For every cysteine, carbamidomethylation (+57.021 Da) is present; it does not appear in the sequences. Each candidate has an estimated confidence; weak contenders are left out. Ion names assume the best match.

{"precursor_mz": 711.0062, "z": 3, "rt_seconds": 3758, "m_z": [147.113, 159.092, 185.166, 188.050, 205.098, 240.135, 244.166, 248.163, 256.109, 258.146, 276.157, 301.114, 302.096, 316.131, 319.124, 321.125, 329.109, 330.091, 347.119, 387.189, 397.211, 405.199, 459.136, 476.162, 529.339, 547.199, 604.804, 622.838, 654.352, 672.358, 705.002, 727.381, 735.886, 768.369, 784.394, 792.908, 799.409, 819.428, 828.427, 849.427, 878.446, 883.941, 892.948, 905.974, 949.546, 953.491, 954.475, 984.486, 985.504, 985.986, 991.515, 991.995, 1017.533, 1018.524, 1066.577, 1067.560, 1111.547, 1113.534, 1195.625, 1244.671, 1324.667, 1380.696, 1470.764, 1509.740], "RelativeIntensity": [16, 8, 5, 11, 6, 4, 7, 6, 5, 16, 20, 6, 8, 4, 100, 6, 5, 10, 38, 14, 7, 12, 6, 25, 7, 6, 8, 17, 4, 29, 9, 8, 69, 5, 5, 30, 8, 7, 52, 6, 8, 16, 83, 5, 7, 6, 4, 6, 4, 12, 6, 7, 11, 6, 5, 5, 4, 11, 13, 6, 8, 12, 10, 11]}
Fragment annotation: y1+ +K (147.113) | y2+ +E (276.157) | y3+ +E (405.199) | y6+ +PGI (672.358) | y7+ +F (819.428) | y9+ +PT (1017.533) | y11+ +AR (1244.671) | y11++ (622.838) | y13+ +PE (1470.764) | y13++ (735.886) | y14++ +N (792.908) | y15++ +A (828.427) | y16++ +E (892.948) | y17++ +W (985.986) | b2+ +CW (347.119) | b3+ +E (476.162) | b4+ +A (547.199) | y2-H2O+ (258.146) | y3-H2O+ (387.189) | y6-H2O+ (654.352) | y14-NH3++ (784.394) | y16-H2O++ (883.941) | b2-H2O+ (329.109) | a2+ (319.124) | parent-H2O+++ (705.002) | WE internal (316.131) | PGIE internal (397.211) | imm W (159.092)
Interpretation: CWEANPEARPTFPGIEEK - 0.99
Elemental formula: C94H139N25O30S
Precursor mass error: +6.0 ppm
Explained intensity: 72%
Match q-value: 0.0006
Source protein: Receptor-interacting serine/threonine-protein kinase 1 (RIPK1, Q13546)
Organism: Homo sapiens

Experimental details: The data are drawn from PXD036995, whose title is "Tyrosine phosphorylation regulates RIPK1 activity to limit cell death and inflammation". Sample source (organism): Homo sapiens. Anti-Flag immunoprecipitation of overexpressed Flag-RIPK1 from HEK293T cells, SDS-PAGE, gel band excision, reduction/alkylation, in-gel trypsin digestion; nanoLC (EASY-nLC 1000, C18, 60 min) on Orbitrap Fusion, data-dependent acquisition. Conditions of this sample: strain: HEK293T; material: cells; genotype: overexpression of Flag-tagged human RIPK1; treatment: anti-Flag pull-down of Flag-RIPK1; extract: anti-Flag immunoprecipitate, in-gel tryptic digest. Enzyme used for proteolysis: trypsin. Mass spectrometer Orbitrap Fusion, fragmentation HCD.